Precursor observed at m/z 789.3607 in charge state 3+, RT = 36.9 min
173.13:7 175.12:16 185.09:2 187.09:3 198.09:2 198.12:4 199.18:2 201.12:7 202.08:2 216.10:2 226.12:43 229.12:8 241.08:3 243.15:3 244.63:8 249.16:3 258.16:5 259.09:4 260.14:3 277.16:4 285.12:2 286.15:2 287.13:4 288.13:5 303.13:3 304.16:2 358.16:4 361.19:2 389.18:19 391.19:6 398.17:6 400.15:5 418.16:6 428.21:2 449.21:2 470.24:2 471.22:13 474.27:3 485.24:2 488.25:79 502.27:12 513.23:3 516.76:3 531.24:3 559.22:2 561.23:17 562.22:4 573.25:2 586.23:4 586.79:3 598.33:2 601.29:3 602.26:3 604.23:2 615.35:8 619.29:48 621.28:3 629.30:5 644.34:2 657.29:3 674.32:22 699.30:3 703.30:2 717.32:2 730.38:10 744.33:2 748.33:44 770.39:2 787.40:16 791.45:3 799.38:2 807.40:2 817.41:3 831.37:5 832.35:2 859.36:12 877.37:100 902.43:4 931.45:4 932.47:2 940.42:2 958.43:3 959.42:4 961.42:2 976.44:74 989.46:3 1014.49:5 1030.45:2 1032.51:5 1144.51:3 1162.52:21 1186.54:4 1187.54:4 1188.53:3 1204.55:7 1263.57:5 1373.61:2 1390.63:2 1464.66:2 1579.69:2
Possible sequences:
#1 GDPQYLLDSNTWVEEMPSER (prob. 99%)
PTMs: none
Chemical formula: C102H152N26O37S
Calculated monoisotopic mass: 2365.0532 Da
Bonds covered: 16 of 19
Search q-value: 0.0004
Measured neutral mass: 2365.060 Da
Fragment matches:
175.12 y1
304.16 y2
391.19 y3
488.25 y4
244.63 y4++
619.29 y5
748.33 y6
877.37 y7
976.44 y8
1162.52 y9
1263.57 y10
1464.66 y12
398.17 b4
561.23 b5
674.32 b6
787.40 b7
902.43 b8
989.46 b9
1204.55 b11
1390.63 b12
286.15 y2-H2O
287.13 y2-NH3
470.24 y4-H2O
471.22 y4-NH3
602.26 y5-NH3
859.36 y7-H2O
958.43 y8-H2O
959.42 y8-NH3
1144.51 y9-H2O
573.25 y9-NH3++
657.29 b6-NH3
1186.54 b11-H2O
1373.61 b12-NH3
185.09 int(PS)
198.09 int(NT-H2O)
198.12 int(PQ-CO)
201.12 int(LD-CO)
202.08 int(SN)
216.10 int(NT)
226.12 int(PQ)
229.12 int(LD)
241.08 int(EE-H2O)
249.16 int(YL-CO)
259.09 int(EE)
260.14 int(TW-CO)
277.16 int(YL)
285.12 int(SNT-H2O)
288.13 int(TW)
303.13 int(SNT)
358.16 int(VEE)
389.18 int(PQY)
418.16 int(DSNT)
502.27 int(PQYL)
615.35 int(PQYLL)
730.38 int(PQYLLD)
1187.54 b11-H2O isotope

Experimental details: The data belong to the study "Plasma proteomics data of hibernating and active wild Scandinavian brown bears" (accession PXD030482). The sample was taken from Ursus arctos arctos. Experimental condition: material: blood plasma (EDTA); extract: 50K MWCO filter permeate. Proteolytic enzyme: trypsin. The spectra come from Q Exactive HF, and fragmentation was by HCD.